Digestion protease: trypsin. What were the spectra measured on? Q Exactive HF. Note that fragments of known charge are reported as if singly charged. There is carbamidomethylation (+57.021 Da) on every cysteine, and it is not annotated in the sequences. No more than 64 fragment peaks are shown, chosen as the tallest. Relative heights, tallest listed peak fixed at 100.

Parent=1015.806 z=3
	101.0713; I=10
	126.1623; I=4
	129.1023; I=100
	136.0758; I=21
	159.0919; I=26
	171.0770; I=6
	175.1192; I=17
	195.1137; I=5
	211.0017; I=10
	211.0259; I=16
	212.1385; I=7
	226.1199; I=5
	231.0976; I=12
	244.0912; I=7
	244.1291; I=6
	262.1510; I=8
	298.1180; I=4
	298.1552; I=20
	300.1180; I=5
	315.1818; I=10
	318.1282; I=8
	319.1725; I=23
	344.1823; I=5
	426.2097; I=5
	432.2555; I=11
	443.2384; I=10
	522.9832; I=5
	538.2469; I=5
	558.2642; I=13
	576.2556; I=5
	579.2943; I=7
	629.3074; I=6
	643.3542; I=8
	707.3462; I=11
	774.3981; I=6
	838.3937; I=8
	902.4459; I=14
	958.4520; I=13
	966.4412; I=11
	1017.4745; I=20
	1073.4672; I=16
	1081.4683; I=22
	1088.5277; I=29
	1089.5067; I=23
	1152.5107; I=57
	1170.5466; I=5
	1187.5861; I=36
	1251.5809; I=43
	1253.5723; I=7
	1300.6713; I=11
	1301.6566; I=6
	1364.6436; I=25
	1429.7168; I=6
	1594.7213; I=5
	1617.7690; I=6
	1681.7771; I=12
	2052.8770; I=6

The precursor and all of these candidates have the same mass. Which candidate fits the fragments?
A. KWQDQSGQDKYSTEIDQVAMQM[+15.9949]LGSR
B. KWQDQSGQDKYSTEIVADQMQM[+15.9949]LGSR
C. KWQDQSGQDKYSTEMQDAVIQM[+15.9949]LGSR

(B)
The matched b and y ions number 15 for A, 18 for B and 13 for C.

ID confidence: almost certain, 98%
Ions assigned:
1152.51 y10
1251.58 y11
1187.59 y11-CH4SO
159.09 Imm-W
1364.64 b11
319.17 y3
1081.47 y9
136.08 Imm-Y
298.16 b2-NH3
1017.47 y9-CH4SO
175.12 y1
1073.47 b9
902.45 y8-CH4SO
558.26 b4
958.45 b8
231.10 int. TE
1681.78 b14
1300.67 y12-CH4SO
966.44 y8
707.35 y6
432.26 y4
443.24 b3
101.07 Imm-Q
315.18 b2
643.35 y6-CH4SO
838.39 y7
262.15 y2
318.13 int. STE
244.09 int. QD
579.29 y5
1429.72 y13-CH4SO
774.40 y7-CH4SO
244.13 int. DK
344.18 int. TEI
300.12 int. STE-H2O
426.21 b3-NH3